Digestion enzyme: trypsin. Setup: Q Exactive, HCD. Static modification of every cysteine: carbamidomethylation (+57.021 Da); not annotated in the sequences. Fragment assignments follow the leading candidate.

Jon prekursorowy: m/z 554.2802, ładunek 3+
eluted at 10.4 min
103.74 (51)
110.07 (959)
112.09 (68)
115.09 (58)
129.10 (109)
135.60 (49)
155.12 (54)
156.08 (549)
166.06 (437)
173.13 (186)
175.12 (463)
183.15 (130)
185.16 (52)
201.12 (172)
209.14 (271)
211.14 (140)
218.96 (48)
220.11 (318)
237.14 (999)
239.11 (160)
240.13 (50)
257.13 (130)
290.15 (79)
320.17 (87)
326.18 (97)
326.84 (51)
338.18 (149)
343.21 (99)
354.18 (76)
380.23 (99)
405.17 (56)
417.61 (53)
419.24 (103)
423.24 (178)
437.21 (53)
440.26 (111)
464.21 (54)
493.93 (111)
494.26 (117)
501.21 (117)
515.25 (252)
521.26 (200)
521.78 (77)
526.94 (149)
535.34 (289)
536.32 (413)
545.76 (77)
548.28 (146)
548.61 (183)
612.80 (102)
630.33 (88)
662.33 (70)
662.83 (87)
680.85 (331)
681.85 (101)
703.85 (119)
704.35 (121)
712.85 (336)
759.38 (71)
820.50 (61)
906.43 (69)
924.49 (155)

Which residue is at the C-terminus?
H (histidine).

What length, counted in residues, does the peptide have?
14 residues in total.

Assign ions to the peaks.
156.08: y1, 257.13: y2, 501.21: y4, 612.80: y10^2, 662.33: y11^2, 712.85: y12^2, 521.26: y13^3, 237.14: b2, 338.18: b3, 536.32: b5, 326.18: b6^2, 239.11: y2-H2O, 630.33: y11-CH4SO^2, 680.85: y12-CH4SO^2, 703.85: y12-H2O^2, 320.17: b3-H2O, 419.24: b4-H2O, 209.14: a2, 548.28: precursor-H2O^3, 548.61: precursor-NH3^3, 173.13: internal TV-CO, 201.12: internal TV, 354.18: internal PQQ, 110.07: immonium H, 112.09: immonium R-NH3, 662.83: y11^2+i, 704.35: y12-H2O^2+i

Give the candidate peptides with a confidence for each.
- VHTVVDRPQQPM(ox)TH, secure, 99%